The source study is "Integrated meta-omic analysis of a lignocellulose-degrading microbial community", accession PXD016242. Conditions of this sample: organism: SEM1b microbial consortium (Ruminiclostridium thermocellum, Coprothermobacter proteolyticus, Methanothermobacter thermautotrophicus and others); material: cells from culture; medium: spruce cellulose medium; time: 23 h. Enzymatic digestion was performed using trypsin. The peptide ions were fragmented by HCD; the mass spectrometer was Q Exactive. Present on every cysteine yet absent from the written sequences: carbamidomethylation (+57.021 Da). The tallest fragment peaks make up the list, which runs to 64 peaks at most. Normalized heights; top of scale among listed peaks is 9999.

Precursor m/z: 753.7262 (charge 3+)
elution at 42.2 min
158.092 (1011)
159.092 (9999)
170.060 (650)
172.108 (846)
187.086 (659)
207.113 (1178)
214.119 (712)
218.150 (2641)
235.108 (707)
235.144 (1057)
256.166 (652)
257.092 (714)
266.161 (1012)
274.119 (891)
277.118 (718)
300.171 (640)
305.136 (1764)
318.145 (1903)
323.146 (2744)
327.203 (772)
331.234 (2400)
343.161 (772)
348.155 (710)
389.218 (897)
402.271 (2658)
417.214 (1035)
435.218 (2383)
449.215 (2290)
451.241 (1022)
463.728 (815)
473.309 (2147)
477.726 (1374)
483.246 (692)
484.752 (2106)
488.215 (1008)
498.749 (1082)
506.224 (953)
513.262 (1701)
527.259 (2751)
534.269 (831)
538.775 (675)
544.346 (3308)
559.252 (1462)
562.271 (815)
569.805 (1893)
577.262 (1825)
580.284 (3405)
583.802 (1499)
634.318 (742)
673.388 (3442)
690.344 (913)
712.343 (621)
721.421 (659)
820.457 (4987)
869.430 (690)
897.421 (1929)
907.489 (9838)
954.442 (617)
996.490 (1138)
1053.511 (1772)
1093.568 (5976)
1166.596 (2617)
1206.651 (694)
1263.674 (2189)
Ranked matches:
- NAHKEPGYVGLWSFEAAALAK	0.99
PTMs: none; Chemical formula: C105H155N27O29; Theoretical neutral mass: 2258.1484 Da; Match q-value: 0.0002; Order not fixed by the main ion series: N1-H3, P6-Y8, A20-K21
Ion assignments: y2 = 218.15; y3 = 331.23; y4 = 402.27; y5 = 473.31; y6 = 544.35; y7 = 673.39; y8 = 820.46; y9 = 907.49; y10 = 1093.57; y11 = 1206.65; y12 = 1263.67; b3 = 323.15; b4 = 451.24; b5 = 580.28; b8 = 897.42; b8++ = 449.22; b9 = 996.49; b9++ = 498.75; b10 = 1053.51; b10++ = 527.26; b11 = 1166.60; b11++ = 583.80; y10-NH3++ = 538.78; b3-H2O = 305.14; b5-H2O = 562.27; a2 = 158.09; a8 = 869.43; internal-SF-CO = 207.11; internal-AAA = 214.12; internal-SF = 235.11; internal-AAL = 256.17; internal-HK = 266.16; internal-WS = 274.12; internal-FE = 277.12; internal-LW = 300.17; internal-PGY = 318.15; internal-AAAL = 327.20; internal-EAAA = 343.16; internal-FEA = 348.16; internal-PGYV = 417.21; internal-LWSF = 534.27; immonium W = 159.09